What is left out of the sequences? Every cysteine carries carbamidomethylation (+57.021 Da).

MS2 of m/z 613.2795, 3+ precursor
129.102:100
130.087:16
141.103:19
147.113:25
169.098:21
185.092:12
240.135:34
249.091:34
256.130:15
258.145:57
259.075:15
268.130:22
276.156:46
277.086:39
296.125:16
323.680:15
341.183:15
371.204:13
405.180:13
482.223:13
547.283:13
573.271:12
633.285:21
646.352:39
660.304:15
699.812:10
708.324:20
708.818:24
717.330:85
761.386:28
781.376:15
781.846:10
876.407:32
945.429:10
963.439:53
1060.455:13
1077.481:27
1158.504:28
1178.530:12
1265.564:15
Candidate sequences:
  M(+15.99)EKPASTNSDDVRDEK - confident, 99%
Molecular formula: C72H120N22O32S; Precursor error: +0.4 ppm; Matched intensity: 88%; Bonds covered: 12 of 15; Order not fixed by the main ion series: M1-E2, P4-A5, R13-D14
Matched peaks: y1-H2O = 129.102, y1-NH3 = 130.087, internal-PA-CO = 141.103, y1 = 147.113, internal-PA = 169.098, a2 = 249.091, internal-PAS = 256.130, y2-H2O = 258.145, b2-H2O = 259.075, y2 = 276.156, b2 = 277.086, y5++ = 323.680, b3-CH4SO = 341.183, internal-DVR = 371.204, b3 = 405.180, y8++ = 482.223, y4 = 547.283, b5 = 573.271, y11++ = 633.285, y5 = 646.352, b6 = 660.304, y13-H2O++ = 708.324, y13-NH3++ = 708.818, y13++ = 717.330, y6 = 761.386, y14++ = 781.376, b14++ = 781.846, y7 = 876.407, y8-H2O = 945.429, y8 = 963.439, y9-NH3 = 1060.455, y9 = 1077.481, y10 = 1178.530, y11 = 1265.564

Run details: Sample organism: Homo sapiens. Sample details: clinical group: histologically normal; time: adult; material: natural killer cells; extract: SDS-PAGE gel protein fractionation; method: gel fractionation, LTQ Orbitrap Elite; fraction: 18. Fragmentation type: HCD.